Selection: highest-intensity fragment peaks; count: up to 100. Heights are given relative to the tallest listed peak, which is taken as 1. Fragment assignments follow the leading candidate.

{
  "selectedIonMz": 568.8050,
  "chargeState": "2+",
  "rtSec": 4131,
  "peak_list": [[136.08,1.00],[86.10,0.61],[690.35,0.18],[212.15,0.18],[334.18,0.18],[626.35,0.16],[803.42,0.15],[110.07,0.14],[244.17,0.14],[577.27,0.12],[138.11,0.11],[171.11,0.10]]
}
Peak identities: {"244.17": "y2 +PK", "577.27": "y5 +DM[Oxidation]A", "690.35": "y6 +L", "171.11": "b2 +LG", "334.18": "b3 +Y", "626.35": "y6-CH4SO", "86.10": "Imm-L/I", "136.08": "Imm-Y"}
Shortlist:
- LGYLLDM[Oxidation]APK (confidence 0.99)
Modified residues: oxidation on M7
Molecular formula: C52H85N11O15S
Share of listed intensity explained: 81%
Cleavages seen: 5 of 9
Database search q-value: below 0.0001
Precursor neutral mass: 1135.595 Da
Residues whose order the peaks leave open: L1-G2, D6-A8, P9-K10

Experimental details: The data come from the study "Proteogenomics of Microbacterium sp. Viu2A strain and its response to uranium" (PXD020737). Taxonomy: Microbacterium sp. Conditions of this sample: strain: Viu2A. Protein digestion was performed with trypsin. Note that the instrument was Q Exactive HF.